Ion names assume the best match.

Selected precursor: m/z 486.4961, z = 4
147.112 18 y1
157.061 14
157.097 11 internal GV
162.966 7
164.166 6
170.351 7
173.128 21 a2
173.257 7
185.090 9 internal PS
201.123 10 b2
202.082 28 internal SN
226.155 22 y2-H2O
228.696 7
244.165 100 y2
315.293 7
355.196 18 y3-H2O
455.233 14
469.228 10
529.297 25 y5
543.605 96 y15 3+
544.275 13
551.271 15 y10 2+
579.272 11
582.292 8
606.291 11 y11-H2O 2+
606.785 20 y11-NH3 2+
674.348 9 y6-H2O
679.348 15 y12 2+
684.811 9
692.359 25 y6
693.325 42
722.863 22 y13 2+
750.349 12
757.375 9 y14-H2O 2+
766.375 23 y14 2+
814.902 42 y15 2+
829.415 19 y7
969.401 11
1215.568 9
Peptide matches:
* LSNPSSKQGSQHYGVEPK (99%)
Formula: C83H131N25O29 | Error: +0.4 ppm | Bond coverage: 11 of 17 | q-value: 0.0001

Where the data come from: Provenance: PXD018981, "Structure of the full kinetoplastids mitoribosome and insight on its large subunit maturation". Organisms in this study: Leishmania tarentolae and Trypanosoma cruzi cruzi. Enzyme: trypsin. Note that the instrument was Q Exactive.